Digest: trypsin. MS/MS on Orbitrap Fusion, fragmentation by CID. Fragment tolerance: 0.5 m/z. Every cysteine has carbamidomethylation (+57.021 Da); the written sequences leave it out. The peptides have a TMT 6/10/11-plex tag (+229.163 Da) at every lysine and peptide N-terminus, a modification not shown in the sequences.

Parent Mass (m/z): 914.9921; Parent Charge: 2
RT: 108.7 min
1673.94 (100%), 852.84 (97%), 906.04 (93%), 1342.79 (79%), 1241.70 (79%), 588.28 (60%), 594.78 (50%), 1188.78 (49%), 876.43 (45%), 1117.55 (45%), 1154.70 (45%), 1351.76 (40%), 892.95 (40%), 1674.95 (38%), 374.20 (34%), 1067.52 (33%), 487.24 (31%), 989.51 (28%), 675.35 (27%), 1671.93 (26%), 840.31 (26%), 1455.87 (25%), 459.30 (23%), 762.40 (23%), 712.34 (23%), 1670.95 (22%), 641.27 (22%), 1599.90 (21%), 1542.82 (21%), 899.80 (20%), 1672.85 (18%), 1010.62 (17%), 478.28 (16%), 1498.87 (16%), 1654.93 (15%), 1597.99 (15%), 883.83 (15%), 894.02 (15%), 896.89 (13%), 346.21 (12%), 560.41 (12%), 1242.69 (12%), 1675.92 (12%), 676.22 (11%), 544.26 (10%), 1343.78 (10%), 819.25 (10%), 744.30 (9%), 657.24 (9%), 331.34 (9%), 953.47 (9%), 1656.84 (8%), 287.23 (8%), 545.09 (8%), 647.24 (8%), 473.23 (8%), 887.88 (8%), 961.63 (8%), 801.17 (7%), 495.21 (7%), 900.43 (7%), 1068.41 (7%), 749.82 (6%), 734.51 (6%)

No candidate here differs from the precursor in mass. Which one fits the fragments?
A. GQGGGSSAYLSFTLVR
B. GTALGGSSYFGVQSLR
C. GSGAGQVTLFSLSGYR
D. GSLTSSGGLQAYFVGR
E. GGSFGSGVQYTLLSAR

Choice D (GSLTSSGGLQAYFVGR).

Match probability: 99%
Annotated peaks: y3 = 331.34, y4 = 478.28, y5 = 641.27, y6 = 712.34, y7 = 840.31, y8 = 953.47, y9 = 1010.62, y10 = 1067.52, y11 = 1154.70, y12 = 1241.70, y13 = 1342.79, y14 = 1455.87, y15 = 1542.82, b1 = 287.23, b2 = 374.20, b3 = 487.24, b4 = 588.28, b5 = 675.35, b6 = 762.40, b8 = 876.43, b9 = 989.51, b10 = 1117.55, b11 = 1188.78, b12 = 1351.76, b13 = 1498.87, b15 = 1654.93, b5-H2O = 657.24, b6-H2O = 744.30, a2 = 346.21, a3 = 459.30, a4 = 560.41, a6 = 734.51, a9 = 961.63, prec-H2O(2+) = 906.04, b5+i = 676.22, y10+i = 1068.41, y12+i = 1242.69, y13+i = 1343.78